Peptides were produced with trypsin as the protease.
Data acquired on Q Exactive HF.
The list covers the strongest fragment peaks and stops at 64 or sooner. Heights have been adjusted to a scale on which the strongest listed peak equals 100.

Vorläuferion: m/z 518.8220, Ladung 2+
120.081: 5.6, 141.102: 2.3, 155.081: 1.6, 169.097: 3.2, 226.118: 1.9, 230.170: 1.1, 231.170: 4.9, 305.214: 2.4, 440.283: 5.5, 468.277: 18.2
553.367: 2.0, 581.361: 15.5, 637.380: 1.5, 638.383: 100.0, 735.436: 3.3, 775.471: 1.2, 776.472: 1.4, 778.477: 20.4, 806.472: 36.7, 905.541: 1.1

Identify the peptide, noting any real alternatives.
[TMTpro]-YLGPAVL
Conf.: high, 99%
Other contenders: none in contention

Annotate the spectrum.
231.170: y2, 468.277: b1, 581.361: b2, 638.383: b3, 735.436: b4, 806.472: b5, 905.541: b6, 440.283: a1, 553.367: a2, 778.477: a5, 141.102: internal PA-CO, 155.081: internal GP, 169.097: internal PA, 226.118: internal GPA, 305.214: intact tag

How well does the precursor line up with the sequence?
Calculation gives m/z 518.8217, hence an error of +0.5 ppm.